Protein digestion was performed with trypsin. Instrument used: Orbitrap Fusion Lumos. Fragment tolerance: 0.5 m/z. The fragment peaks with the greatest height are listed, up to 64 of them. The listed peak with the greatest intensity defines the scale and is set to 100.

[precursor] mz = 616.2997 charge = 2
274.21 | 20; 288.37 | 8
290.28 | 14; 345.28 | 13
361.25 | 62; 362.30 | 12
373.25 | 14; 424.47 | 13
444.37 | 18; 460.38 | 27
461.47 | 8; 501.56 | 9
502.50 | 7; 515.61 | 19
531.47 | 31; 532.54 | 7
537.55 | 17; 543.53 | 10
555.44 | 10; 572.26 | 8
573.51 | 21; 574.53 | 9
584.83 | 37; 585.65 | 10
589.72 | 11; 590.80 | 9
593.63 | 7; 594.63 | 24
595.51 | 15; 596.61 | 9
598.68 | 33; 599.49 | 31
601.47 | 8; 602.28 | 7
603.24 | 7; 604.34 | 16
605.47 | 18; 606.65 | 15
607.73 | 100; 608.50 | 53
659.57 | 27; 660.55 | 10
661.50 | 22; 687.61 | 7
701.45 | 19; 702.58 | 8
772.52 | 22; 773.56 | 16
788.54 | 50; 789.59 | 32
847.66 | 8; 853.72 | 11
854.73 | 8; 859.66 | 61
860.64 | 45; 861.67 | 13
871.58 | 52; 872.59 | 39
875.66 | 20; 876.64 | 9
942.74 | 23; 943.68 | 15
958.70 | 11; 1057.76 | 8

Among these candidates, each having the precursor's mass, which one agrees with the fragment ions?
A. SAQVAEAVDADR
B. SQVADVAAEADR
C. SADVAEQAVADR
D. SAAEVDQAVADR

C.

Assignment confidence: 99%
What each peak is: b3 = 274.21; y2 = 290.28; a4 = 345.28; y3 = 361.25; y3 13C = 362.30; b4 = 373.25; b5 = 444.37; y4 = 460.38; y4 13C = 461.47; y5 = 531.47; y5 13C = 532.54; y10++ = 537.55; b6-H2O = 555.44; parent-H2O++ = 607.73; y6 = 659.57; y6 13C = 660.55; b7 = 701.45; b7 13C = 702.58; b8 = 772.52; y7 = 788.54; y7 13C = 789.59; y8 = 859.66; b9 = 871.58; b10 = 942.74; b10 13C = 943.68; y9 = 958.70; b11 = 1057.76